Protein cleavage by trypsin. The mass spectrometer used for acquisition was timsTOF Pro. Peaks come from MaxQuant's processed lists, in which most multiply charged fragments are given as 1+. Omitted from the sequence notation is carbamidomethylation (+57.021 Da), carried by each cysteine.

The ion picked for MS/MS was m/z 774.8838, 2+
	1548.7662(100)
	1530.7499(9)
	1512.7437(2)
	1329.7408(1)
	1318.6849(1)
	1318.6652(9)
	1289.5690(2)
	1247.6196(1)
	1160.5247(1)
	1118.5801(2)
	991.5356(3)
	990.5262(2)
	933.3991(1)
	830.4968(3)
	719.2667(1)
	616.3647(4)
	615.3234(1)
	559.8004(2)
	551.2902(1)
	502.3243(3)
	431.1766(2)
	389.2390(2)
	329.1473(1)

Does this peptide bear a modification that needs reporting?
Yes: hydroxyisobutyrylation on K7.

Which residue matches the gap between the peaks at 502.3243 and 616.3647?
Peak-to-peak difference 114.0404; matches asparagine (N), residue mass 114.0429.

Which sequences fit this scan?
TEAEQCK[hydroxyisobutyryl]NLELK 90%

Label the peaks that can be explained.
{"AEQ internal": 329.1473, "y3": 389.2390, "b4": 431.1766, "y4": 502.3243, "y8 2+": 559.8004, "y5": 616.3647, "b6": 719.2667, "y6": 830.4968, "b7": 933.3991, "y7": 990.5262, "y8": 1118.5801, "b9": 1160.5247, "y9": 1247.6196, "b10": 1289.5690, "y10": 1318.6652}

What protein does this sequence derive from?
U5 small nuclear ribonucleoprotein 200 kDa helicase (Snrnp200, Q6P4T2), residues 764 to 775.

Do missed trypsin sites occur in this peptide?
None present.